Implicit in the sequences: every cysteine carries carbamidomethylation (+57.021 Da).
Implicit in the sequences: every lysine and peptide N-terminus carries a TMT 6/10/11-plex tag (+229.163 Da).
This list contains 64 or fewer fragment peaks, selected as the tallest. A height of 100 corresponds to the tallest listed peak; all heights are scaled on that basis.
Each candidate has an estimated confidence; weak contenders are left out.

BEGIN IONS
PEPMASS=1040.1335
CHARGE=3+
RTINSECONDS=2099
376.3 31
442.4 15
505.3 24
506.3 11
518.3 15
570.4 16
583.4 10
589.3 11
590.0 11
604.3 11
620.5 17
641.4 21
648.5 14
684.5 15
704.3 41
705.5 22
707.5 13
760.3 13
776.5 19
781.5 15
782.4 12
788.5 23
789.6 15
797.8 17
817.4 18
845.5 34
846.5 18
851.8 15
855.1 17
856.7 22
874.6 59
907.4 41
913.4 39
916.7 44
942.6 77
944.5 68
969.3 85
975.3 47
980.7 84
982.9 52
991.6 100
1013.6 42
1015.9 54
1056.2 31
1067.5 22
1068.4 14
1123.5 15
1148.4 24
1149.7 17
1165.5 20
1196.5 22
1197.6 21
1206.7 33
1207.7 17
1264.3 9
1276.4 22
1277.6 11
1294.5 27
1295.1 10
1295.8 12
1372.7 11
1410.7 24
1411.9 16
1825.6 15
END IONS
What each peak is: 376.3 y1, 442.4 b2, 505.3 y2, 506.3 y2 13C, 570.4 b3, 583.4 y7^2+, 620.5 y3, 641.4 b4, 704.3 y9^2+, 707.5 y4, 788.5 b5 or y11-18^2+, 797.8 y11^2+, 845.5 b6, 846.5 b6 13C, 855.1 y12^2+, 856.7 b14^2+, 874.6 y5, 907.4 y6-98, 913.4 b15^2+, 991.6 b7-17, 1056.2 y16^2+, 1067.5 y7-98, 1068.4 y7-98 13C, 1123.5 b18^2+, 1148.4 y7-17, 1165.5 y7, 1196.5 y8-98, 1197.6 y8-98 13C, 1206.7 b9 or b19^2+, 1276.4 y8-18, 1277.6 y8-18 13C, 1294.5 y8, 1410.7 b11
Leading candidate: VLQAM[Oxidation]GYPTGFDADIECMS[Phospho]SDEK
Match confidence: 80%
Other contenders: VLQAM[Oxidation]GYPTGFDADIECMSS[Phospho]DEK - 15%
Precursor neutral mass: 3117.379 Da

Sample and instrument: Sample: Homo sapiens. Sample details: strain: ALL-5 primary acute lymphoblastic leukemia cells; material: cells (G1 phase, elutriated); health: acute lymphoblastic leukemia; medium: Iscove's Modified Dulbecco's Medium with supplements; extract: phosphopeptide enriched (TiO2 and Fe-NTA). The protein sample was treated with trypsin for digestion. The spectra were recorded on Orbitrap Fusion Lumos. Expect fragment mass errors of up to 0.5 m/z.